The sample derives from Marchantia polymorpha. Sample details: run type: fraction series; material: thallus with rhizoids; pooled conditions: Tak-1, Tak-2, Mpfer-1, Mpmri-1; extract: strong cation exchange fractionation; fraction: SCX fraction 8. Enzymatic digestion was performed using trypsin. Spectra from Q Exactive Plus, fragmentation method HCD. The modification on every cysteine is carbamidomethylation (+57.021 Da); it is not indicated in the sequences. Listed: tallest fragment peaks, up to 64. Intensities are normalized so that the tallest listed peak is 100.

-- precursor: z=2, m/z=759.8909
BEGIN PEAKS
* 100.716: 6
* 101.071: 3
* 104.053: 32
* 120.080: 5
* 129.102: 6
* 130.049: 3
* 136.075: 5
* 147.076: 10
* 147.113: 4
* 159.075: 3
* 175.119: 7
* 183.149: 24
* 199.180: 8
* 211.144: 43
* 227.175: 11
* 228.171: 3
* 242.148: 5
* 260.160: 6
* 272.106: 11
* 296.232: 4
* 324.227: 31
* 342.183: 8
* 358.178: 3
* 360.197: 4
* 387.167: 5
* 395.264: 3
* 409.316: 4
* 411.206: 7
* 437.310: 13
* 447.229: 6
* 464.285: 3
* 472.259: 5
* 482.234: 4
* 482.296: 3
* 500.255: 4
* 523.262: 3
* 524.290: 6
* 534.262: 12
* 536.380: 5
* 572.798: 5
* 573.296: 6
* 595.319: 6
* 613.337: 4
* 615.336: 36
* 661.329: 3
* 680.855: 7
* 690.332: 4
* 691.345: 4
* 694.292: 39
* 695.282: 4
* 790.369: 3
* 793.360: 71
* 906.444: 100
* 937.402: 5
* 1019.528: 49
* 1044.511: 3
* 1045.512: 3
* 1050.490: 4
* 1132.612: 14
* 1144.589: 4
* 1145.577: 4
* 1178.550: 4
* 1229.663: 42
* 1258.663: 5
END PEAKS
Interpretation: ASMPLIIVCSSGGAR 99%
PTMs: only the fixed ones; Molecular formula: C63H111N19O20S2; Monoisotopic mass: 1517.7694 Da; Protein match: Acetyl-coenzyme A carboxylase carboxyl transferase subunit beta, chloroplastic (accD, P12217); Organism: Marchantia polymorpha; Stretches of unproven order: A1-S2, G12-A14
Fragment annotation:
* 175.119 = y1+
* 360.197 = y4+
* 447.229 = y5+
* 534.262 = y6+
* 694.292 = y7+
* 793.360 = y8+
* 906.444 = y9+
* 1019.528 = y10+
* 1132.612 = y11+
* 1229.663 = y12+
* 615.336 = y12++
* 680.855 = y13++
* 159.075 = b2+
* 387.167 = b4+
* 500.255 = b5+
* 613.337 = b6+
* 272.106 = b3-H2O+
* 472.259 = a5+
* 183.149 = internal-PL-CO
* 199.180 = internal-LI-CO
* 211.144 = internal-PL
* 227.175 = internal-LI
* 324.227 = internal-PLI
* 342.183 = internal-MPL
* 437.310 = internal-PLII
* 536.380 = internal-PLIIV
* 104.053 = imm. M